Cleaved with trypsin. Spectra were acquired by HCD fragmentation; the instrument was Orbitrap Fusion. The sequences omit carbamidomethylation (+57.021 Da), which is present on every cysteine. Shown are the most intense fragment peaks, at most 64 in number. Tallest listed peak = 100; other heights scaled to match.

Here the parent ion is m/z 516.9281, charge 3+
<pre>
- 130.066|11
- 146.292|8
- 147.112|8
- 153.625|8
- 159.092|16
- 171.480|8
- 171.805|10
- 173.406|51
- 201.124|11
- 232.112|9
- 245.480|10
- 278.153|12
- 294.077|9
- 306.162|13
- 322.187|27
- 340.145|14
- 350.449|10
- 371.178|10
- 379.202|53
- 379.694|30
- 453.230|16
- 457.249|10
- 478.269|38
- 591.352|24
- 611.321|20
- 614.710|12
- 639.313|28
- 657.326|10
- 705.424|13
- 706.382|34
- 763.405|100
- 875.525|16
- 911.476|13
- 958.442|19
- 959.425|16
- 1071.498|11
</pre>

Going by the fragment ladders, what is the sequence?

For precursor m/z 516.9281 and charge 3+: neutral mass 1547.762 Da.

Series: y; read from: C-terminus; start: water plus a proton (19.018):
y1 147.112: +128.094 = K
y2 278.153: +131.041 = M
y3 379.202: +101.049 = T
y4 478.269: +99.067 = V
y5 591.352: +113.083 = L/I
y6 706.382: +115.030 = D
y7 763.405: +57.023 = G
The last y ion falls 785.36 short of MH+, which corresponds to a gap of unknown composition

Stepping through the b ions from the N-terminus, beginning from a proton (1.007):
b ion 322.187: +321.180 = a gap of unknown composition
b ion 453.230: +131.043 = M
b ion 639.313: +186.083 = W
b ion 958.442: +319.129 = a gap of unknown composition

Between the cleavages of b 639.313 and y 763.405, by the precursor mass: 147.06 = F

That gives [gap 321.180]MWFGDLVTMK; these steps do not settle the rest. Read L as L or I.

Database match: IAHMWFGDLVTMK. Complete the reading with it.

The gap of 321.180 is IAH, calculated 321.180.
Its calculated mass is 1547.763 Da, and the precursor gives 1547.762.

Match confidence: confident, 99%
Peak labels: y1 147.112, imm(W) 159.092, int(VT) 201.124, y2 278.153, b3 322.187, int(AHM) 340.145, y3 379.202, b4 453.230, y4 478.269, y5 591.352, b5 639.313, y6 706.382, y7 763.405, b8 958.442, b9 1071.498